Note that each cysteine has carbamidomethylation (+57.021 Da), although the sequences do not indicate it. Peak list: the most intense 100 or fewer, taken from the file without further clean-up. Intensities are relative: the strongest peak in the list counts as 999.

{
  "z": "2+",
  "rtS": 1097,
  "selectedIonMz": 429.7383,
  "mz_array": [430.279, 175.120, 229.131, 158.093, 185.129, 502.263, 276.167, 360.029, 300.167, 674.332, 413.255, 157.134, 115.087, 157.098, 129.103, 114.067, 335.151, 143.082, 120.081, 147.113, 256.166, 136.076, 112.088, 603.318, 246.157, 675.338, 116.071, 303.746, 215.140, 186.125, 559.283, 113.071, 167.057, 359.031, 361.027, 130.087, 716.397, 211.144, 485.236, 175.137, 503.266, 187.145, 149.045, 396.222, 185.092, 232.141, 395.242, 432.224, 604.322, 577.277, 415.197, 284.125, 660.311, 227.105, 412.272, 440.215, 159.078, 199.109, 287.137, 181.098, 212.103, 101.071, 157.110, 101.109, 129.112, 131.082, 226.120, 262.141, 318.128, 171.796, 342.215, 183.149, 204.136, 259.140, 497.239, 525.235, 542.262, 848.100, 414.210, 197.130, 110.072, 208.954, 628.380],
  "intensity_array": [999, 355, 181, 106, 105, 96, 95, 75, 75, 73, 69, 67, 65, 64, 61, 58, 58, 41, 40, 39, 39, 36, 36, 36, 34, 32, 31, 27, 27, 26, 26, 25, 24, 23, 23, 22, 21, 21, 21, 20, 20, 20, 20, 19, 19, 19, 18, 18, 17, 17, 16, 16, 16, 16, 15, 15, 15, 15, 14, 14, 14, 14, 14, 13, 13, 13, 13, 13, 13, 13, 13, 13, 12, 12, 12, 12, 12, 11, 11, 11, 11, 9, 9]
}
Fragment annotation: 175.120 is y1 +R, 276.167 is y2 +T, 502.263 is y4 +PE, 716.397 is y6 +IT, 143.082 is b2 +AA, 256.166 is b3 +I, 157.110 is y1-H2O, 158.093 is y1-NH3, 259.140 is y2-NH3, 485.236 is y4-NH3, 115.087 is a2, 112.088 is immonium R-NH3, 129.112 is immonium R, 503.266 is y4 13C
Ranking:
1. AAITPETR, fairly confident
PTMs: none
Chemical formula: C36H63N11O13
Precursor mass error: +1.6 ppm
Explained intensity: 24%
Bond coverage: 5 of 7
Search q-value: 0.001
Observed mass: 857.462 Da
Order taken from the database: P5-E6

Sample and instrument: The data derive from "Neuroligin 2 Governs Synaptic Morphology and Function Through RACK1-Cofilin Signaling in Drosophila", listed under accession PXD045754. Origin (species): Drosophila melanogaster. Sample conditions: extract: affinity pull-down. The proteins underwent trypsin digestion. Instrument used: Q Exactive. Fragmentation used: HCD.